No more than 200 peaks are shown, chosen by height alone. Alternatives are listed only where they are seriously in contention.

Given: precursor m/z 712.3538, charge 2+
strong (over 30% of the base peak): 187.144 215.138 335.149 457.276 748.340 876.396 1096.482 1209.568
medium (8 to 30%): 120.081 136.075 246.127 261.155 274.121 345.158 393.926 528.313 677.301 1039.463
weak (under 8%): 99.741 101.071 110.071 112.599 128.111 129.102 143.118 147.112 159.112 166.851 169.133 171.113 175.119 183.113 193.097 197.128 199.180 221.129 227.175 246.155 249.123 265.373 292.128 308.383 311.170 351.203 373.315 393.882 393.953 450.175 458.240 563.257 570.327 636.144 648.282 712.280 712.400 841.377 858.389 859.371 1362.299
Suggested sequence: TLLGYQANLDC(cam)R
Estimated confidence: very strong, 99%
Close rivals: none close
Modified residues: carbamidomethylation on C11 | Theoretical neutral mass: 1422.6925 Da | Precursor error: +0.3 ppm | Matched intensity: 68% | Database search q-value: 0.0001 | Neutral mass: 1422.693 Da
Identified fragments: immonium Q at 101.071 | immonium Y at 136.075 | LG-CO internal at 143.118 | LG internal at 171.113 | y1 at 175.119 | a2 at 187.144 | b2-H2O at 197.128 | LL-CO internal at 199.180 | b2 at 215.138 | LL internal at 227.175 | YQ internal at 292.128 | y2 at 335.149 | y3 at 450.175 | y4 at 563.257 | y5 at 677.301 | y6 at 748.340 | y7-H2O at 858.389 | y7-NH3 at 859.371 | y7 at 876.396 | y8 at 1039.463 | y9 at 1096.482 | y10 at 1209.568

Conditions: Origin (species): Schistosoma mansoni. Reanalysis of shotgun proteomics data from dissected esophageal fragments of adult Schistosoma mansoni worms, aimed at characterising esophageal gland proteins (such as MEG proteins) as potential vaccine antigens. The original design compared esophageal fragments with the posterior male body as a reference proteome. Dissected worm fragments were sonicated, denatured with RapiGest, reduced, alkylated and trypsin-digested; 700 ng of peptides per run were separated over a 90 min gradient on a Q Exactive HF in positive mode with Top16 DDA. Conditions of this sample: material: esophageal fragment of adult worm; time: adult, 45 days after mouse infection. The enzyme used for digestion was trypsin. Data acquired on Q Exactive HF.